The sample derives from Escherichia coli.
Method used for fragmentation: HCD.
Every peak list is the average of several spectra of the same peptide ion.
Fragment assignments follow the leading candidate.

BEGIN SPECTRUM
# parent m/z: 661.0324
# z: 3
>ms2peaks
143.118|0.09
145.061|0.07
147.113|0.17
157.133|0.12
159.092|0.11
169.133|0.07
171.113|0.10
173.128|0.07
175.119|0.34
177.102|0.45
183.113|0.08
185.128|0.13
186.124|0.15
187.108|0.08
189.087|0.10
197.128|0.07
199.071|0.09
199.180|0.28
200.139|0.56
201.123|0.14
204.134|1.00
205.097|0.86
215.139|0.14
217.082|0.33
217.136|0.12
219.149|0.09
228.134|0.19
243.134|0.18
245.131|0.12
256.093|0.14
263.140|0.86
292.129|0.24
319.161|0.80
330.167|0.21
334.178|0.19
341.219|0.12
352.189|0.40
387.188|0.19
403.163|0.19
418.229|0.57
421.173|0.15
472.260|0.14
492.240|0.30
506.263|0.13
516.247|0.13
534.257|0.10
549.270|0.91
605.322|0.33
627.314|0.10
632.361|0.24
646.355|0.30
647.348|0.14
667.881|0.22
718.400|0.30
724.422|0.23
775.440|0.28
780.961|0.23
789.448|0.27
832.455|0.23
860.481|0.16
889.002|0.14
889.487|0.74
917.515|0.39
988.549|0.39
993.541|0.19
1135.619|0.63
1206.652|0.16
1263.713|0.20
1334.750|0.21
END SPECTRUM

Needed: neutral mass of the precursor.
1980.075 Da, where the mass equals 3 times (m/z − 1.00728).

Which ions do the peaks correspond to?
y1 +K 147.11
y2 +G 204.13
y3 +D 319.16
y4 +V 418.23
y5 +M 549.27
y7 +IL 775.44
y8 +N 889.49
y9 +V 988.55
y10 +F 1135.62
y11 +K 1263.71
y11^2+ 632.36
y12 +A 1334.75
y12^2+ 667.88
y13^2+ +L 724.42
y14^2+ +L 780.96
y16^2+ +SE 889.00
y17^2+ +G 917.52
b2 +FG 205.10
b3 +S 292.13
b4 +E 421.17
b5 +L 534.26
b9 993.54
b11 +VN 1206.65
y2-H2O 186.12
y2-NH3 187.11
b4-H2O 403.16
b5-H2O 516.25
a2 177.10
a5 506.26
int GS 145.06
int LA-CO 157.13
int LA 185.13
int SE-CO 189.09
int SE-H2O 199.07
int AK 200.14
int EL-CO 215.14
int SE 217.08
int LM-CO 217.14
int NI 228.13
int EL 243.13
int LM 245.13
int SEL 330.17
int NIL 341.22
int GSEL 387.19
int NILM 472.26

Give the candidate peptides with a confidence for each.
{"FGSELLAKFVNILMVDGK": "very strong"}

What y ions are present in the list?
y1, y2, y3, y4, y5, y7, y8, y9, y10, y11, y12, y13, y14, y16 and y17.

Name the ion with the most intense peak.
m/z 204.134 corresponds to y2, i.e. the last 2 residues (GK), charge 1+.

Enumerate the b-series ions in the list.
b2, b3, b4, b5, b9 and b11.